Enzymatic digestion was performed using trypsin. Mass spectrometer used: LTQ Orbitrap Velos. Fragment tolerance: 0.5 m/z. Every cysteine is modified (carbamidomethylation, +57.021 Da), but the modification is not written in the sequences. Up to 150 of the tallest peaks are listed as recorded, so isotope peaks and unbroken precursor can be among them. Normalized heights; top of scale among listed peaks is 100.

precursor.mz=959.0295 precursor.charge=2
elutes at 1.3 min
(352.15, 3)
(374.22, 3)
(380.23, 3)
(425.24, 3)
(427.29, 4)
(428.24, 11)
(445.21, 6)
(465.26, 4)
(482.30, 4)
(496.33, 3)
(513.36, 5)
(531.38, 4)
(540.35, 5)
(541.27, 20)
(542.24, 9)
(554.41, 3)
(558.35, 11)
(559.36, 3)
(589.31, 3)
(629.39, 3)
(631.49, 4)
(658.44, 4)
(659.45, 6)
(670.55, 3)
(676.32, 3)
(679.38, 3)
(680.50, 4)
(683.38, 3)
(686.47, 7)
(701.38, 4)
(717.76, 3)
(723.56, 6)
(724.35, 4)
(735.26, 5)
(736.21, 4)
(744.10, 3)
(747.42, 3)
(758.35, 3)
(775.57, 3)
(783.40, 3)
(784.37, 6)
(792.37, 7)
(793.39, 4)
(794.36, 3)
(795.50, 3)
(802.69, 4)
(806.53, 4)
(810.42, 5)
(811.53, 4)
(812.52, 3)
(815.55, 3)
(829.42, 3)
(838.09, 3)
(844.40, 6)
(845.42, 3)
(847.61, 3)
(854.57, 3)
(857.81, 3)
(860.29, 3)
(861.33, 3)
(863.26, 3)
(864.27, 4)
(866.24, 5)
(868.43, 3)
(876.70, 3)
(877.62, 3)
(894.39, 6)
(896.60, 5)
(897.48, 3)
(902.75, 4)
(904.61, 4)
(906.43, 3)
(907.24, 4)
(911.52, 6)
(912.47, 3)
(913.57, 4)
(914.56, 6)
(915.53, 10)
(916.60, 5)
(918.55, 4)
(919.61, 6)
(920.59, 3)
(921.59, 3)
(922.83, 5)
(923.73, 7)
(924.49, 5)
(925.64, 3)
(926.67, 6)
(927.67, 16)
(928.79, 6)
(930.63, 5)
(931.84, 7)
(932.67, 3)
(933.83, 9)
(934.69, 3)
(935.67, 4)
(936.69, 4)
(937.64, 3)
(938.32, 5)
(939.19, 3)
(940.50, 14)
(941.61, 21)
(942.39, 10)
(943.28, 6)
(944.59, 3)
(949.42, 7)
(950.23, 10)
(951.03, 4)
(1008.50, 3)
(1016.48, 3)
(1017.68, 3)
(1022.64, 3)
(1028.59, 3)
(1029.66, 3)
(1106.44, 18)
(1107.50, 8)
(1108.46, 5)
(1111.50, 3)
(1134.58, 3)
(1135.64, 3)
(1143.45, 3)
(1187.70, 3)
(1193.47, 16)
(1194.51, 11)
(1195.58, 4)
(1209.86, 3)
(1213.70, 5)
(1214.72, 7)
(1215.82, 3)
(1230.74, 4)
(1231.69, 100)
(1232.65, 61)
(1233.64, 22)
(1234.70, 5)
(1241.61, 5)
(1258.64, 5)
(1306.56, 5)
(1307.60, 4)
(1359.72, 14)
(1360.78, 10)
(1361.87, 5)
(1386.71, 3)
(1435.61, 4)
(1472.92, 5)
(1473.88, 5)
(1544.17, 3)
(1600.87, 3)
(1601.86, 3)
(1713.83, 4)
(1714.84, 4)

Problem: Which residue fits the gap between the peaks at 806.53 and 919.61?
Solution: Here the gap is 113.08, a match for leucine or isoleucine (L/I) with its residue mass of 113.08.

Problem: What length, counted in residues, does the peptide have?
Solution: Number of residues: 20.

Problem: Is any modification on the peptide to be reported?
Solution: Negative.

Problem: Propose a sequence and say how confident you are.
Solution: NAGMALKPGGTLFGATILGK
Reliability: 0.99

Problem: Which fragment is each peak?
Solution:
* 531.38 = y5
* 659.45 = y7
* 806.53 = y8
* 919.61 = y9
* 1134.58 = y12
* 1231.69 = y13
* 1359.72 = y14
* 1472.92 = y15
* 374.22 = b4
* 445.21 = b5
* 558.35 = b6
* 686.47 = b7
* 783.40 = b8
* 1258.64 = b13
* 1386.71 = b15
* 1600.87 = b17
* 1213.70 = y13-18
* 427.29 = b5-18
* 428.24 = b5-17
* 540.35 = b6-18
* 541.27 = b6-17
* 950.23 = precursor-18^2
* 542.24 = b6-17 iso1
* 559.36 = b6 iso1
* 920.59 = y9 iso1
* 1232.65 = y13 iso1
* 1360.78 = y14 iso1
* 1601.86 = b17 iso1

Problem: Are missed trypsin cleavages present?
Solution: Zero.

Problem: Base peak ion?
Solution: At m/z 1231.69 the ion is y13, which denotes the last 13 residues (PGGTLFGATILGK), charge 1+.

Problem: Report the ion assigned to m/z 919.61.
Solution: m/z 919.61 is labelled y9, which refers to the last 9 residues (LFGATILGK), charge 1+.

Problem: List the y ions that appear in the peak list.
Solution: y5, y7, y8, y9, y12, y13, y14 and y15.